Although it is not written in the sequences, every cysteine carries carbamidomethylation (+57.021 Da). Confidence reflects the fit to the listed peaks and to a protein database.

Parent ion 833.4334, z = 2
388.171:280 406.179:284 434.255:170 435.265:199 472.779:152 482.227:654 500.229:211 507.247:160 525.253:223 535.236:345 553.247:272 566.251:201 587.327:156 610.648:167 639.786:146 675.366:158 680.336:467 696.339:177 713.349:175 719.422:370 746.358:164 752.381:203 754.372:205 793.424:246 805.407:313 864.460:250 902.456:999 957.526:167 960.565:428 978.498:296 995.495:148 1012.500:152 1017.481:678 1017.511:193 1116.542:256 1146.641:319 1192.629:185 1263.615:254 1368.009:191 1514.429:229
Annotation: 680.34 is y5; 793.42 is y6 +I; 864.46 is y7 +A; 978.50 is y8 +N; 1192.63 is y10 +TI; 696.34 is y12-NH3++
Sequence: VASSETINAIWAEFK
ID confidence: 0.90
Competing matches: none in contention
Mods: none
Chemical formula: C76H116N18O24
Matched intensity: 15%
Bonds covered: 5 of 14
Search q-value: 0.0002
Likely also present: DSITTWQITAISLSK, charge 2, m/z 832.45; its peaks: 434.26 is y4; 719.42 is y7; 960.57 is y9; 1146.64 is y10

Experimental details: Enzymatic digestion was performed using trypsin. Data acquired on timsTOF Pro.